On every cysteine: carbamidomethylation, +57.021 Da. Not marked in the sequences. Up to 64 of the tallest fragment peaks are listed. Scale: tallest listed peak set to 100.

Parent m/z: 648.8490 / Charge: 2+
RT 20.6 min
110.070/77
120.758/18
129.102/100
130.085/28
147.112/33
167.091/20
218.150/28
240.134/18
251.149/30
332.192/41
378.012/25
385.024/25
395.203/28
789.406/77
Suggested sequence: KEHLTGEGLNAK, 90%
PTMs: none; Theoretical neutral mass: 1295.6834 Da; Bonds covered: 5 of 11; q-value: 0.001; Protein match: Thioredoxin (HMPREF9195_02120, A0AA87TEA1); Protein positions: 84-95; Precursor neutral mass: 1295.683 Da
Fragment assignments:
immonium H: 110.070
y1-H2O: 129.102
y1-NH3: 130.085
y1: 147.112
y2: 218.150
b2-H2O: 240.134
int(HL): 251.149
y3: 332.192
b3: 395.203
y8: 789.406

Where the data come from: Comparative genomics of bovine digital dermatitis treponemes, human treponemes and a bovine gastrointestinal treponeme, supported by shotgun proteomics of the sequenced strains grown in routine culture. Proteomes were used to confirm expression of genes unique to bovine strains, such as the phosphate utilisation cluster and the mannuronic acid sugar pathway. Experimental condition: material: cell pellet. Proteins were cut into peptides with trypsin. Spectra from Q Exactive.